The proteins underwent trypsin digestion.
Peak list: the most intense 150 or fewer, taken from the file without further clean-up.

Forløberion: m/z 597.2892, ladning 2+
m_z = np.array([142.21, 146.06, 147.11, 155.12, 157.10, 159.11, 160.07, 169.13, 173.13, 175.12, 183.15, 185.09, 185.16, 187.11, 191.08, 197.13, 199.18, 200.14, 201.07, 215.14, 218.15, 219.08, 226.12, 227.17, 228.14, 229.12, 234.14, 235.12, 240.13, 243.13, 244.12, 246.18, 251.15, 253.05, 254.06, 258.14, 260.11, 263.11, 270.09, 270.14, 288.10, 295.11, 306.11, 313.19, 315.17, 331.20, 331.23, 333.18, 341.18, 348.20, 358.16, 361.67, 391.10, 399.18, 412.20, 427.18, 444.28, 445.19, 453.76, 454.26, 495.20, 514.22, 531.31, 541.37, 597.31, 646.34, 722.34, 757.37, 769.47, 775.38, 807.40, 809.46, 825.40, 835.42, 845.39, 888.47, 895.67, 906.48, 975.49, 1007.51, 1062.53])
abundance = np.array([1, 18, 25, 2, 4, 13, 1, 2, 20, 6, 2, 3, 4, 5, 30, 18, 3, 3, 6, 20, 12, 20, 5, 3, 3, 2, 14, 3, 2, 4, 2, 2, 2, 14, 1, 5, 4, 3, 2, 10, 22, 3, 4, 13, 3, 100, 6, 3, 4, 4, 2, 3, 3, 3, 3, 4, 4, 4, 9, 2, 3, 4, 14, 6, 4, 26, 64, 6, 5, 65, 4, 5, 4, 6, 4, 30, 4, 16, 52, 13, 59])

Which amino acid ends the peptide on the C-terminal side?
Residue: lysine (K).

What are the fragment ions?
ion	m/z
y1	147.11
y2	234.14
y3	331.20
y4	444.28
y5	531.31
y6	646.34
y7	775.38
y8	888.47
y9	975.49
y10	1062.53
b2	219.08
b3	306.11
y3-H2O	313.19
y7-H2O	757.37
b2-H2O	201.07
b3-H2O	288.10
a2	191.08
int LE-CO	215.14
int LE	243.13
int LED	358.16
int SLED	445.19

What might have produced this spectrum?
* MSSLEDSLPSK - 99%